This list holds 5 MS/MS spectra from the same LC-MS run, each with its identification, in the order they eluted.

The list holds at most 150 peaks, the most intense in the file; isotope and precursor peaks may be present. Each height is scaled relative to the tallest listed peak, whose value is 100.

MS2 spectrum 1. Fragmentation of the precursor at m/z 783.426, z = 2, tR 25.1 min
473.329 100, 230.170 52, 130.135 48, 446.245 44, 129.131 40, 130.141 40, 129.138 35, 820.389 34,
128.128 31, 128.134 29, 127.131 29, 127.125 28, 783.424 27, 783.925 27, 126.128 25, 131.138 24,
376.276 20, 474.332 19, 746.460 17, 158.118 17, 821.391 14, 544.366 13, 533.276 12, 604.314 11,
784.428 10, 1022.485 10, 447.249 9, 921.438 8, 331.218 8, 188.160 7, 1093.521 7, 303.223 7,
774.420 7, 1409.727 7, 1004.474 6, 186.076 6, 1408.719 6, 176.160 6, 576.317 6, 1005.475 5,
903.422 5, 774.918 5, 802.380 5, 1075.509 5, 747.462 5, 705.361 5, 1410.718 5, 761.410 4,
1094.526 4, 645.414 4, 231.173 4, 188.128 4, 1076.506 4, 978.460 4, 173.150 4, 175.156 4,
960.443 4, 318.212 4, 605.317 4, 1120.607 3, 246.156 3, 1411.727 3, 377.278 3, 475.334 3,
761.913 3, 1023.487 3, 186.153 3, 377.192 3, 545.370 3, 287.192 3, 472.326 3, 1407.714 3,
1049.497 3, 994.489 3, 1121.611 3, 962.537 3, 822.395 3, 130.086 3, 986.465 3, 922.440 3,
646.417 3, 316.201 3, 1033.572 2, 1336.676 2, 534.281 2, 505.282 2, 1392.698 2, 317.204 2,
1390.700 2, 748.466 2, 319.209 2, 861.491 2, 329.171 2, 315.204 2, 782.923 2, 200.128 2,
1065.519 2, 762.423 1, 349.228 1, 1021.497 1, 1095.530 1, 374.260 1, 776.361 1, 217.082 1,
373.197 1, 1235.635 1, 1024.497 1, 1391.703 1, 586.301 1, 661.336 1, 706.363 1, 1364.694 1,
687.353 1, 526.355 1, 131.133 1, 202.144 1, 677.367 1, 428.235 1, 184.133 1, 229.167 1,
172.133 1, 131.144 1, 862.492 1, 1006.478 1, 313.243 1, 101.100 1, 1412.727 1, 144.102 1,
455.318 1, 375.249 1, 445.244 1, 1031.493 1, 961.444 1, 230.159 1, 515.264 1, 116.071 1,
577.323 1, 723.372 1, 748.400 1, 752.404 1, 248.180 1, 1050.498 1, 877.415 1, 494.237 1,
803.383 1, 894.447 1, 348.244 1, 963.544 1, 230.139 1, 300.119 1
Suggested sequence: [TMT6plex]-TDSATDTTAPK[TMT6plex]
Chance of being right: 0.99
Interpreted peaks:
126.128 reporter
127.125 reporter
127.131 reporter
128.128 reporter
128.134 reporter
129.131 reporter
129.138 reporter
130.135 reporter
130.141 reporter
131.133 reporter
131.138 reporter
131.144 reporter
217.082 internal-TD
230.170 tag ion
231.173 tag ion 13C
303.223 a1
331.218 b1
376.276 y1
377.278 y1 13C
428.235 b2-H2O
446.245 b2
447.249 b2 13C
455.318 y2-H2O
473.329 y2
474.332 y2 13C
475.334 y2 13C2
505.282 a3
515.264 b3-H2O
526.355 y3-H2O
533.276 b3
534.281 b3 13C
544.366 y3
545.370 y3 13C
576.317 a4
577.323 a4 13C
586.301 b4-H2O
604.314 b4
605.317 b4 13C
645.414 y4
646.417 y4 13C
677.367 a5
687.353 b5-H2O
705.361 b5
706.363 b5 13C
746.460 y5
747.462 y5 13C
748.466 y5 13C2
774.420 p-H2O²⁺
774.918 p-H2O²⁺ 13C
783.424 p²⁺
783.925 p²⁺ 13C
784.428 p²⁺ 13C2
802.380 b6-H2O
803.383 b6-H2O 13C
820.389 b6
821.391 b6 13C
822.395 b6 13C2
861.491 y6
862.492 y6 13C
903.422 b7-H2O
921.438 b7
922.440 b7 13C
962.537 y7
963.544 y7 13C
994.489 a8
1004.474 b8-H2O
1005.475 b8-H2O 13C
1006.478 b8-H2O 13C2
1022.485 b8
1023.487 b8 13C
1024.497 b8 13C2
1033.572 y8
1065.519 a9
1075.509 b9-H2O
1076.506 b9-H2O 13C
1093.521 b9
1094.526 b9 13C
1095.530 b9 13C2
1120.607 y9
1121.611 y9 13C
1235.635 y10

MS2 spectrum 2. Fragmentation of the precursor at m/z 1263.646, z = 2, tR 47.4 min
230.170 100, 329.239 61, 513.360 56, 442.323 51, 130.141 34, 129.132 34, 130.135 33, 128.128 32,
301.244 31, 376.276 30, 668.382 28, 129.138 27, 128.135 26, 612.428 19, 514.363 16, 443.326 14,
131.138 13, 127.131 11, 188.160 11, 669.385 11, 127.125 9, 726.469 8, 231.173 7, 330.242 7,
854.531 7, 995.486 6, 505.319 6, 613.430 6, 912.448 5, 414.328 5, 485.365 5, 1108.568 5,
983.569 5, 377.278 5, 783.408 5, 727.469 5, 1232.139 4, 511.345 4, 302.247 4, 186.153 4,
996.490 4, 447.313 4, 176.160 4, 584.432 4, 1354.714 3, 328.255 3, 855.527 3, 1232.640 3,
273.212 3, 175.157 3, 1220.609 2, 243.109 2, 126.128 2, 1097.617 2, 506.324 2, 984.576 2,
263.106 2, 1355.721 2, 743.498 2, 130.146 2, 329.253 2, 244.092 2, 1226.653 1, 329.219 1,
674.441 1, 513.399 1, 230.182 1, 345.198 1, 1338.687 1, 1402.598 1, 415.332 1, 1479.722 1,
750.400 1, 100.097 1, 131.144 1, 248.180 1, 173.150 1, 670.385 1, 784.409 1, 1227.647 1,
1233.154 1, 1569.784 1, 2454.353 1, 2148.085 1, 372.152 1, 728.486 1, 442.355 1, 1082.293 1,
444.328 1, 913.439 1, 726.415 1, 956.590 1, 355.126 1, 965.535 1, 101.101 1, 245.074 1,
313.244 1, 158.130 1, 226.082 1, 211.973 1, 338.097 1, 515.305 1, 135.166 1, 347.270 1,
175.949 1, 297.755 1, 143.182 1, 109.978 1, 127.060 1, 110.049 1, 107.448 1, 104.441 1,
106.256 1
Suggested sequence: [TMT6plex]-VLAVNQENEQLM[Oxidation]EDYEK[TMT6plex]
Chance of being right: 0.99
Interpreted peaks:
126.128 reporter
127.125 reporter
127.131 reporter
128.128 reporter
128.135 reporter
129.132 reporter
129.138 reporter
130.135 reporter
130.141 reporter
130.146 reporter
131.138 reporter
131.144 reporter
226.082 internal-EN-H2O
230.170 tag ion
231.173 tag ion 13C
243.109 internal-NQ
244.092 internal-EN
301.244 a1
302.247 a1 13C
329.239 b1
330.242 b1 13C
372.152 internal-NQE
376.276 y1
377.278 y1 13C
414.328 a2
415.332 a2 13C
442.323 b2
443.326 b2 13C
444.328 b2 13C2
485.365 a3
505.319 y2
506.324 y2 13C
513.360 b3
514.363 b3 13C
584.432 a4
612.428 b4
613.430 b4 13C
668.382 y3
669.385 y3 13C
670.385 y3 13C2
726.469 b5
727.469 b5 13C
783.408 y4
784.409 y4 13C
854.531 b6
855.527 b6 13C
912.448 y5
983.569 b7
984.576 b7 13C
995.486 y6-CH4SO
996.490 y6-CH4SO 13C
1097.617 b8
1108.568 y7-CH4SO
1226.653 b9
1227.647 b9 13C
1354.714 b10
1355.721 b10 13C
1479.722 y10-CH4SO

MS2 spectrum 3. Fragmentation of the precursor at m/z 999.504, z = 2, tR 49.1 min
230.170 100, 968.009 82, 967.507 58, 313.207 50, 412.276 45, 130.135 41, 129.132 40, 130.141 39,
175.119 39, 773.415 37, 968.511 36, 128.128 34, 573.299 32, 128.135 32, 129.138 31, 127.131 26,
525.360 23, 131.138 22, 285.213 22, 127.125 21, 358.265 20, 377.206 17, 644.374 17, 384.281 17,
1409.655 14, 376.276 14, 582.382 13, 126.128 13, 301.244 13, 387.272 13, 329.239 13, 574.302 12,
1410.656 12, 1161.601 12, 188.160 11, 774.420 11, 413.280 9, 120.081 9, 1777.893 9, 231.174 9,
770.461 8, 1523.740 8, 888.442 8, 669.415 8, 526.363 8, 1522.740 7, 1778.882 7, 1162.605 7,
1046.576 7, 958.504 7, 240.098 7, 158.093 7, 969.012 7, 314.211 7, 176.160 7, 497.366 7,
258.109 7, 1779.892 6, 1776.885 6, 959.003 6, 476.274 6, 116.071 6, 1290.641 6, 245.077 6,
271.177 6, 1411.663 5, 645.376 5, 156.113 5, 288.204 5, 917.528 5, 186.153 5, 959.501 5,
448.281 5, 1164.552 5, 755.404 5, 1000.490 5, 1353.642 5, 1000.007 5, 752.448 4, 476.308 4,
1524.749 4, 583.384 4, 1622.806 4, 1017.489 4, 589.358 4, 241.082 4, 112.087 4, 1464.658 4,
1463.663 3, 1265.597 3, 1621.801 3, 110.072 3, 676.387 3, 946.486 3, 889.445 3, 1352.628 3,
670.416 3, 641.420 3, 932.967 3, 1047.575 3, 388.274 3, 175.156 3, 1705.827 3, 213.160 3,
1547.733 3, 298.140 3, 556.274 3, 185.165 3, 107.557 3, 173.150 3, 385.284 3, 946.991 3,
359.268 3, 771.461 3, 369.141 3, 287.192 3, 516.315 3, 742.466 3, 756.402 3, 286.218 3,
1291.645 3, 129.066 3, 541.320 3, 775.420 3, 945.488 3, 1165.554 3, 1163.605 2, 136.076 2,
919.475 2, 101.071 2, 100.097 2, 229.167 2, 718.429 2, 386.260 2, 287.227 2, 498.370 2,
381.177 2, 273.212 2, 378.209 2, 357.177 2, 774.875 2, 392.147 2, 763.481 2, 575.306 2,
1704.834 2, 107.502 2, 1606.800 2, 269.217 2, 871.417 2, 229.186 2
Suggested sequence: [TMT6plex]-M[Oxidation]VLGSTFEDEQEVIR
Chance of being right: 0.99
Interpreted peaks:
101.071 immonium Q
112.087 immonium R-NH3
120.081 immonium F
126.128 reporter
127.125 reporter
127.131 reporter
128.128 reporter
128.135 reporter
129.132 reporter
129.138 reporter
130.135 reporter
130.141 reporter
131.138 reporter
158.093 y1-NH3
175.119 y1
230.170 tag ion
231.174 tag ion 13C
271.177 y2-NH3
288.204 y2
357.177 internal-QEV
377.206 b1
378.209 b1 13C
387.272 y3
388.274 y3 13C
392.147 internal-FED
412.276 b2-CH4SO
413.280 b2-CH4SO 13C
448.281 a2
476.274 b2
516.315 y4
525.360 b3-CH4SO
526.363 b3-CH4SO 13C
582.382 b4-CH4SO
583.384 b4-CH4SO 13C
589.358 b3
644.374 y5
645.376 y5 13C
669.415 b5-CH4SO
670.416 b5-CH4SO 13C
755.404 y6-H2O
756.402 y6-H2O 13C
770.461 b6-CH4SO
771.461 b6-CH4SO 13C
773.415 y6
774.420 y6 13C
775.420 y6 13C2
871.417 y7-NH3
888.442 y7
889.445 y7 13C
917.528 b7-CH4SO
967.507 p-CH4SO²⁺
968.009 p-CH4SO²⁺ 13C
968.511 p-CH4SO²⁺ 13C2
969.012 p-CH4SO²⁺ 13C3
1017.489 y8
1046.576 b8-CH4SO
1047.575 b8-CH4SO 13C
1161.601 b9-CH4SO
1162.605 b9-CH4SO 13C
1163.605 b9-CH4SO 13C2
1164.552 y9
1165.554 y9 13C
1265.597 y10
1290.641 b10-CH4SO
1291.645 b10-CH4SO 13C
1352.628 y11
1353.642 y11 13C
1409.655 y12
1410.656 y12 13C
1411.663 y12 13C2
1522.740 y13
1523.740 y13 13C
1524.749 y13 13C2
1547.733 b12-CH4SO
1621.801 y14
1622.806 y14 13C

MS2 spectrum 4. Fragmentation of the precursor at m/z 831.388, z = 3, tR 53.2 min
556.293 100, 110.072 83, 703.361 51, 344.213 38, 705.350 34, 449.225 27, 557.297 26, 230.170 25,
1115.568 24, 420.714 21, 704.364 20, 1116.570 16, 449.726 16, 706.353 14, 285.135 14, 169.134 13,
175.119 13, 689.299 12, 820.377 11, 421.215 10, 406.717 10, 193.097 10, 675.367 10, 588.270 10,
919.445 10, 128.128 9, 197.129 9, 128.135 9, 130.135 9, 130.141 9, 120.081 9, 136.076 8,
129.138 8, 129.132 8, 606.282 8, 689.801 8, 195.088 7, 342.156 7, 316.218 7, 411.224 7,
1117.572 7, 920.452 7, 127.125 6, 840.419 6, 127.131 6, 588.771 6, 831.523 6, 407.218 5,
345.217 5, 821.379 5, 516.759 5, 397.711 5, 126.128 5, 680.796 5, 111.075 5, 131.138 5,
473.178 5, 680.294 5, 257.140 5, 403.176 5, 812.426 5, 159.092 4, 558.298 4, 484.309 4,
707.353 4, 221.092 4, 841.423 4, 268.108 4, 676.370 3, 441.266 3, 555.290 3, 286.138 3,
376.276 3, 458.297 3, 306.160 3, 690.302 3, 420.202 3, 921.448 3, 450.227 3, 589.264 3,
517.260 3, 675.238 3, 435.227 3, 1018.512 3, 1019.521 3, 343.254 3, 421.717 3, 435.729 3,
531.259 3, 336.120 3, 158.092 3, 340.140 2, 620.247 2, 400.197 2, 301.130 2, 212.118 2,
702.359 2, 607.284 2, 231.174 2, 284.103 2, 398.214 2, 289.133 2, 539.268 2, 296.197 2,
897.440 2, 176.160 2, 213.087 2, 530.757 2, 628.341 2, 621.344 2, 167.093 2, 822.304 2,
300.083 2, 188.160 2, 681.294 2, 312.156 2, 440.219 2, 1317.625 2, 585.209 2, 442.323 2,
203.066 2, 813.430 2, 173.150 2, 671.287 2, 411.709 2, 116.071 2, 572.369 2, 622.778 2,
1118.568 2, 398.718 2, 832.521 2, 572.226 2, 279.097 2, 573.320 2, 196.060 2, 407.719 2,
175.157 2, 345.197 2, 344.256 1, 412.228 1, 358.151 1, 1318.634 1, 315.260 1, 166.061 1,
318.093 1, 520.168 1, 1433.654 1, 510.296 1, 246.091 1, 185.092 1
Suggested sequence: [TMT6plex]-NPDFHGYDSDPVVDVWNMR
Chance of being right: 0.99
Interpreted peaks:
110.072 immonium H
111.075 immonium H 13C
120.081 immonium F
126.128 reporter
127.125 reporter
127.131 reporter
128.128 reporter
128.135 reporter
129.132 reporter
129.138 reporter
130.135 reporter
130.141 reporter
131.138 reporter
136.076 immonium Y
158.092 y1-NH3
159.092 immonium W
167.093 internal-HG-CO
169.134 internal-PV-CO
175.119 y1
185.092 internal-PD-CO
193.097 internal-GY-CO
195.088 internal-HG
197.129 internal-PV
203.066 internal-DS
213.087 internal-PD
221.092 internal-GY
230.170 tag ion
231.174 tag ion 13C
246.091 internal-NM
257.140 internal-FH-CO
279.097 internal-YD
285.135 internal-FH
286.138 internal-FH 13C
289.133 y2-NH3
296.197 internal-PVV
300.083 internal-DSD-H2O
301.130 internal-WN
306.160 y2
312.156 internal-DPV
316.218 a1
318.093 internal-DSD
336.120 internal-GYD
342.156 internal-FHG
344.213 b1
345.217 b1 13C
358.151 internal-HGY
400.197 internal-VWN
403.176 y3-NH3
411.224 internal-DPVV
411.709 b5-H2O²⁺
412.228 internal-DPVV 13C
420.202 y3
420.714 b5²⁺
421.215 b5²⁺ 13C
421.717 b5²⁺ 13C2
440.219 b6-H2O²⁺
441.266 b2
449.225 b6²⁺
449.726 b6²⁺ 13C
450.227 b6²⁺ 13C2
473.178 internal-HGYD
510.296 internal-PVVDV
530.757 b7²⁺
531.259 b7²⁺ 13C
539.268 b3-NH3
556.293 b3
557.297 b3 13C
558.298 b3 13C2
588.270 b8²⁺
588.771 b8²⁺ 13C
606.282 y4
607.284 y4 13C
622.778 b9-H2O²⁺
675.367 a4
676.370 a4 13C
680.294 b10-H2O²⁺
680.796 b10-H2O²⁺ 13C
681.294 b10-H2O²⁺ 13C2
689.299 b10²⁺
689.801 b10²⁺ 13C
690.302 b10²⁺ 13C2
703.361 b4
704.364 b4 13C
705.350 y5
706.353 y5 13C
707.353 y5 13C2
812.426 a5
813.430 a5 13C
820.377 y6
821.379 y6 13C
840.419 b5
841.423 b5 13C
897.440 b6
919.445 y7
920.452 y7 13C
921.448 y7 13C2
1018.512 y8
1019.521 y8 13C
1115.568 y9
1116.570 y9 13C
1117.572 y9 13C2
1118.568 y9 13C3
1317.625 y11
1318.634 y11 13C

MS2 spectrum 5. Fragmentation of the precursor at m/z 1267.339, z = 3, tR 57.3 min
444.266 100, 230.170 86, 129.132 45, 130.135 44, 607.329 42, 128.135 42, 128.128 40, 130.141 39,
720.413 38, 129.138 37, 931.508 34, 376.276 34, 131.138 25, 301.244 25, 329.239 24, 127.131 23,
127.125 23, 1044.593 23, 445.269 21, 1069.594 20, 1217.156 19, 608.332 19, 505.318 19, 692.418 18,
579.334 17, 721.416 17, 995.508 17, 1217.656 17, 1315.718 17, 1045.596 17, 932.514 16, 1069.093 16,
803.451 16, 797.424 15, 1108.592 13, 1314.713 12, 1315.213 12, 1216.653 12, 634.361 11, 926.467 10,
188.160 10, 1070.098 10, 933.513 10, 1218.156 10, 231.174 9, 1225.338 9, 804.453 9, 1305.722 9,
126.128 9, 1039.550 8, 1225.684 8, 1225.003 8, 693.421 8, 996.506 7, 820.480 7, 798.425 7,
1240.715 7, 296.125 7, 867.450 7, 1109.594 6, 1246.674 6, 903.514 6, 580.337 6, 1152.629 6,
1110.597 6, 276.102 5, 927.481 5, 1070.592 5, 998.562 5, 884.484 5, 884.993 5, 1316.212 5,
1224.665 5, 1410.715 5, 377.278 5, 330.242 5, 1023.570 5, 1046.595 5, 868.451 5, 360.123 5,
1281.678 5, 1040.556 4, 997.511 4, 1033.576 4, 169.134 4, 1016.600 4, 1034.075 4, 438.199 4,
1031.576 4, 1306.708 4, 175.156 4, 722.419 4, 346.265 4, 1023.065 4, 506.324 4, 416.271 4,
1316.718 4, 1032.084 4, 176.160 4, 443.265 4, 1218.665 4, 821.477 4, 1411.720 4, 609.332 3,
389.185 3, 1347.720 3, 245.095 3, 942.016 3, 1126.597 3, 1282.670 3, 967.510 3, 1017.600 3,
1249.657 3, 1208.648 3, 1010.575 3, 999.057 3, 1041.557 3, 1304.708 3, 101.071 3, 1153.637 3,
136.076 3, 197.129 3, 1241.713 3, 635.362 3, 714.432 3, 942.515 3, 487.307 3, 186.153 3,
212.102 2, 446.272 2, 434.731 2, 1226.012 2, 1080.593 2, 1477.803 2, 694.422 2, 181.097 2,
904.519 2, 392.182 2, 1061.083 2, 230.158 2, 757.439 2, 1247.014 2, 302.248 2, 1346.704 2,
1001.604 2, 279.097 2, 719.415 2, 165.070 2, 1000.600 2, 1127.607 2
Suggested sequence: [TMT6plex]-VDYIM[Oxidation]QLPVPM[Oxidation]DAALNK[TMT6plex]EELLEYEEK[TMT6plex]
Chance of being right: 0.99
Interpreted peaks:
101.071 immonium Q
126.128 reporter
127.125 reporter
127.131 reporter
128.128 reporter
128.135 reporter
129.132 reporter
129.138 reporter
130.135 reporter
130.141 reporter
131.138 reporter
136.076 immonium Y
169.134 internal-PV-CO
197.129 internal-PV
230.170 tag ion
231.174 tag ion 13C
245.095 internal-PM[Oxidation]
276.102 internal-M[Oxidation]Q
279.097 internal-DY
301.244 a1
302.248 a1 13C
329.239 b1
330.242 b1 13C
360.123 internal-PM[Oxidation]D
376.276 y1
377.278 y1 13C
389.185 internal-IM[Oxidation]Q
392.182 internal-DYI
416.271 a2
444.266 b2
445.269 b2 13C
446.272 b2 13C2
487.307 y2-H2O
505.318 y2
506.324 y2 13C
579.334 a3
580.337 a3 13C
607.329 b3
608.332 b3 13C
609.332 b3 13C2
634.361 y3
635.362 y3 13C
692.418 a4
693.421 a4 13C
694.422 a4 13C2
714.432 internal-LNK[TMT6plex]E
720.413 b4
721.416 b4 13C
722.419 b4 13C2
797.424 y4
798.425 y4 13C
803.451 b5-CH4SO
804.453 b5-CH4SO 13C
867.450 b5
868.451 b5 13C
926.467 y5
931.508 b6-CH4SO
932.514 b6-CH4SO 13C
933.513 b6-CH4SO 13C2
967.510 a6
995.508 b6
996.506 b6 13C
997.511 b6 13C2
1033.576 y13²⁺
1034.075 y13²⁺ 13C
1039.550 y6
1040.556 y6 13C
1041.557 y6 13C2
1044.593 b7-CH4SO
1045.596 b7-CH4SO 13C
1046.595 b7-CH4SO 13C2
1069.093 y14²⁺
1069.594 y14²⁺ 13C
1070.098 y14²⁺ 13C2
1070.592 y14²⁺ 13C3
1080.593 a7
1108.592 b7
1109.594 b7 13C
1110.597 b7 13C2
1126.597 y15²⁺
1152.629 y7
1153.637 y7 13C
1240.715 b9-CH4SO
1241.713 b9-CH4SO 13C
1281.678 y8
1304.708 b9
1314.713 y19-CH4SO²⁺
1315.213 y19-CH4SO²⁺ 13C
1315.718 y19-CH4SO²⁺ 13C2
1316.212 y19-CH4SO²⁺ 13C3
1346.704 y19²⁺
1410.715 y9
1411.720 y9 13C

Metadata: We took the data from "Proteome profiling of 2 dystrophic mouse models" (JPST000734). Organism: Mus musculus. Sample conditions: strain: C57BL/6 background; material: tibialis anterior muscle; health: mixed: healthy and Duchenne muscular dystrophy models; time: 16 weeks of age; multiplexed genotypes: wild type, mdx, mdx52 (3 mice each); fraction: IEF fraction 20. Proteolysis: trypsin. The fragmentation method was HCD, and the measurements were made on Q Exactive.